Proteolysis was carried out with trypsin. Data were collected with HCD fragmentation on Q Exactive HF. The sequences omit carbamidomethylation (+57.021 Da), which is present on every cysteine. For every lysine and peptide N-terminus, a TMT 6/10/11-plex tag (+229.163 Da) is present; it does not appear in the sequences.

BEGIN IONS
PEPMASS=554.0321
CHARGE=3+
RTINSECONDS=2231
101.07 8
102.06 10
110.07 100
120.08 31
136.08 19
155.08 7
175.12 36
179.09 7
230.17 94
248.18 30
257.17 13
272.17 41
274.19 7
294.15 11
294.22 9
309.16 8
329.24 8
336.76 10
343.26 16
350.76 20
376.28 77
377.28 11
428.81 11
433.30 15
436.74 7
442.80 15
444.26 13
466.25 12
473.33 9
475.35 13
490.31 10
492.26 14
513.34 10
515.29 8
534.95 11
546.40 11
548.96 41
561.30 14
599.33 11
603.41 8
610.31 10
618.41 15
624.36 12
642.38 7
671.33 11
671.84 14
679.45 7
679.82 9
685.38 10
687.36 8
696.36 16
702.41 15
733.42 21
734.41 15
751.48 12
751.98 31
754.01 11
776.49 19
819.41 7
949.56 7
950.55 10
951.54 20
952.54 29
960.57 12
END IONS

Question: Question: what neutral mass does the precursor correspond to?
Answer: Result 1659.074 Da; calc: (m/z − 1.00728) × 3.

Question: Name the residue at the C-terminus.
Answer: Lysine (K).

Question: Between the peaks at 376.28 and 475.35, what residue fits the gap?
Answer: Measured gap 99.07 versus residue mass 99.07: a match to valine (V).

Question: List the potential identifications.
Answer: KLPSPGFVK
Match probability: 99%

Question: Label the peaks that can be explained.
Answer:
m/z 120.08: imm. F
m/z 230.17: whole tag
m/z 294.22: b1++
m/z 350.76: b2++
m/z 376.28: y1
m/z 442.80: b4++
m/z 475.35: y2
m/z 776.49: y5
m/z 960.57: y7

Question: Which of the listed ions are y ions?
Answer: y1, y2, y5 and y7.

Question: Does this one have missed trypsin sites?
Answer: 1 missed, following K1.

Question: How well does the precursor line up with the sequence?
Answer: Error +3.2 ppm vs. calculated m/z 554.0303.

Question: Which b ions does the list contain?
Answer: b1, b2 and b4.